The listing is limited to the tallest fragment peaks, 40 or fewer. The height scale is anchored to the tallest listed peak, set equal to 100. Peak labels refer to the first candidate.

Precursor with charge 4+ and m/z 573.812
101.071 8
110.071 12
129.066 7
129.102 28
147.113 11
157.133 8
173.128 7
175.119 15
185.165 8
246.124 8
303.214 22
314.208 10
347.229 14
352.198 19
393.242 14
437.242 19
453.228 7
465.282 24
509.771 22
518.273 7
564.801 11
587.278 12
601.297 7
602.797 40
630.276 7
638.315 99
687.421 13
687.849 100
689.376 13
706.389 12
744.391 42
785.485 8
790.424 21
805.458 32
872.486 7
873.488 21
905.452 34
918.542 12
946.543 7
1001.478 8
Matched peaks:
ion	m/z
y1 +R	175.119
y9²⁺	602.797
y10²⁺ +A	638.315
y11²⁺ +V	687.849
y12²⁺ +I	744.391
b3 +ITH	352.198
b4 +I	465.282
b7 +PSG	706.389
b8 +V	805.458
b9 +I	918.542
immonium Q	101.071
immonium H	110.071
Best match: ITHIPSGVIVAC[Propionamide]QNERSQLR - very low

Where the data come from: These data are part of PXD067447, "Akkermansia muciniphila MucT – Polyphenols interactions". Sample species: Akkermansia muciniphila ATCC BAA-835. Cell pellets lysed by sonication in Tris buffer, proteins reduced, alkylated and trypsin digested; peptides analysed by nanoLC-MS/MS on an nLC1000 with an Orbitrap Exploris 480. Recorded for this sample: strain: MucT (ATCC BAA-835); material: cells; medium: basal medium; treatment: vehicle control; time: 12 h. Proteins were proteolysed with trypsin. These are HCD spectra acquired on Orbitrap Exploris 480.